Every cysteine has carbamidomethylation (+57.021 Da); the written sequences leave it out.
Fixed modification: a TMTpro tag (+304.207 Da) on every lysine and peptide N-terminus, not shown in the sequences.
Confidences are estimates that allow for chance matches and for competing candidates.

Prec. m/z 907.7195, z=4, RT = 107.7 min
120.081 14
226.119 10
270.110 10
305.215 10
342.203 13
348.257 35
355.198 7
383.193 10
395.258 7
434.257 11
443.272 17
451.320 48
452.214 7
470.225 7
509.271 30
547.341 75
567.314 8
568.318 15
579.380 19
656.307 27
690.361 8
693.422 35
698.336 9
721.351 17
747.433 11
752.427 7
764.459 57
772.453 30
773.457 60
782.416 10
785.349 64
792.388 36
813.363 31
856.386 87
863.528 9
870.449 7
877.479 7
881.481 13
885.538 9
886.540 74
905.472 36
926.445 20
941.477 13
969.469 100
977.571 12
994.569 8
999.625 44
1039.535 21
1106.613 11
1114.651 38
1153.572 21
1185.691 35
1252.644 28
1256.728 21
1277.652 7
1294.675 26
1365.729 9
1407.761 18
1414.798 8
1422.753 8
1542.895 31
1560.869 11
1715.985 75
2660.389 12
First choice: GM(ox)M(ox)EALPDGLSVEDILNVLGMENVANQK
Confidence: 0.99
Modifications: oxidation on M2 and oxidation on M3 | Theoretical neutral mass: 3626.8491 Da | Explained intensity: 45% | Backbone bonds with an ion: 14 of 27 | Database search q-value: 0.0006
Interpreted peaks: 969.469 = b6, 856.386 = b5, 785.349 = b4, 764.459 = y4, 451.320 = y1, 905.472 = b6-CH4SO, 792.388 = b5-CH4SO, 693.422 = y3, 509.271 = b2, 656.307 = b3, 1294.675 = y9, 579.380 = y2, 1407.761 = y10, 721.351 = b4-CH4SO, 941.477 = a6, 342.203 = internal-DIL, 977.571 = y6, 747.433 = y4-NH3, 1106.613 = y7, 270.110 = internal-PDG, 305.215 = cleaved tag, 383.193 = internal-LPDG, 863.528 = y5, 470.225 = internal-PDGLS, 1277.652 = y9-NH3

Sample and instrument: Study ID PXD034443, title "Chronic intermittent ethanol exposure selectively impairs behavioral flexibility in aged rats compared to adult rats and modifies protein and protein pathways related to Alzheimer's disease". The sample material stems from Rattus norvegicus. Digestion protease: trypsin. The measurements were made on Q Exactive HF.